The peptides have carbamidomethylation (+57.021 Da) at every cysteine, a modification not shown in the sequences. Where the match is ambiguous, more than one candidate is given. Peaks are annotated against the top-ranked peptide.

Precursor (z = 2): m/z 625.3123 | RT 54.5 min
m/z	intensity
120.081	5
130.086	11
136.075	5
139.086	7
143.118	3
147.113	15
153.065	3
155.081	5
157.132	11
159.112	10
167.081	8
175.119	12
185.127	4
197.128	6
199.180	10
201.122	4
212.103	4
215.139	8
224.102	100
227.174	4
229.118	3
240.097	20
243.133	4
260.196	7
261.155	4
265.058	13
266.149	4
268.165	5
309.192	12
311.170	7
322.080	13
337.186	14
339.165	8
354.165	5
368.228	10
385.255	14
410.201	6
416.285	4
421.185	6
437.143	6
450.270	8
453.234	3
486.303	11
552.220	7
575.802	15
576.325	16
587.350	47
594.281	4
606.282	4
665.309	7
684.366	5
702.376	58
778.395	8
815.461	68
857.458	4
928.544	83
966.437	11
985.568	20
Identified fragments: 175.12 -> y1 +R, 385.26 -> y3 +PI, 486.30 -> y4 +T, 587.35 -> y5 +T, 702.38 -> y6 +D, 815.46 -> y7 +L, 928.54 -> y8 +L, 985.57 -> y9 +G, 265.06 -> b2 +S(ph)P, 322.08 -> b3 +G, 368.23 -> y3-NH3, 684.37 -> y6-H2O, 167.08 -> b2-H3PO4, 224.10 -> b3-H3PO4, 337.19 -> b4-H3PO4, 450.27 -> b5-H3PO4, 576.33 -> prec-H3PO4(2+), 155.08 -> PG internal, 199.18 -> LL-CO internal, 201.12 -> LD-CO internal, 227.17 -> LL internal, 229.12 -> LD internal, 268.17 -> PGL internal
Best match: S(ph)PGLLDTTPIR (confident)
Share of listed intensity explained: 68%
Cleavages seen: 8 of 10
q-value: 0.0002
Protein match: Structure-specific endonuclease subunit SLX4 (SLX4, Q8IY92)
Location: 1469-1479
Taxon: Homo sapiens
Residues whose order the peaks leave open: S1-P2, P9-I10

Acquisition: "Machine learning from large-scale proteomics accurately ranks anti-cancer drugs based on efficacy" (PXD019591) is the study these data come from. Sample: Homo sapiens. Sample details: material: cancer cell line. Digestion was done with trypsin. Analysis was carried out on Q Exactive Plus.